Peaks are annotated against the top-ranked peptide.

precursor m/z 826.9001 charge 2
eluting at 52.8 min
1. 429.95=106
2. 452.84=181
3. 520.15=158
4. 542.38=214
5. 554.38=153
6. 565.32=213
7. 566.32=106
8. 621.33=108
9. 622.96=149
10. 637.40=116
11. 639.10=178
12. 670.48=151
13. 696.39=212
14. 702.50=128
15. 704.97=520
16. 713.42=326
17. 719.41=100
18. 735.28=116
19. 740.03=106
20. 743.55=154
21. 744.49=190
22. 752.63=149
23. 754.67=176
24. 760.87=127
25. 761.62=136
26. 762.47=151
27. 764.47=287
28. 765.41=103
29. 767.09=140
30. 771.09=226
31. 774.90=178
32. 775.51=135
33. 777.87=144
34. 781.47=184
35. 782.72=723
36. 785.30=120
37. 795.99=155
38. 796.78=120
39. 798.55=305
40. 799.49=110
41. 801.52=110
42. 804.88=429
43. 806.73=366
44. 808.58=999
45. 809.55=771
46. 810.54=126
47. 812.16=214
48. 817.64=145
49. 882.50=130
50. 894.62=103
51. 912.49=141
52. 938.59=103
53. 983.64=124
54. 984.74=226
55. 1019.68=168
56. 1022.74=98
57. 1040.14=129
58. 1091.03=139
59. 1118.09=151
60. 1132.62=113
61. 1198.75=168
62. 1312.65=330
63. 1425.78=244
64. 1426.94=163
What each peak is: 542.38 = b(5), 565.32 = y(5), 566.32 = y(5) 13C, 670.48 = b(6), 696.39 = y(6), 713.42 = y(12)++, 882.50 = y(7), 983.64 = y(8), 1198.75 = y(10), 1312.65 = y(11), 1425.78 = y(12), 1426.94 = y(12) 13C
Candidates, best first:
- NIINSQTWMSETTK (confidence 99%)
Precursor mass error: -1.2 ppm
Bonds covered: 8 of 13
Observed mass: 1651.786 Da
Residues the ladder does not order: N1-I2, S10-K14

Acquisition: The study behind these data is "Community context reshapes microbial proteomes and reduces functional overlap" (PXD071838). The protease here was trypsin. Fragmentation method: CID. Fragment tolerance: 0.5 m/z.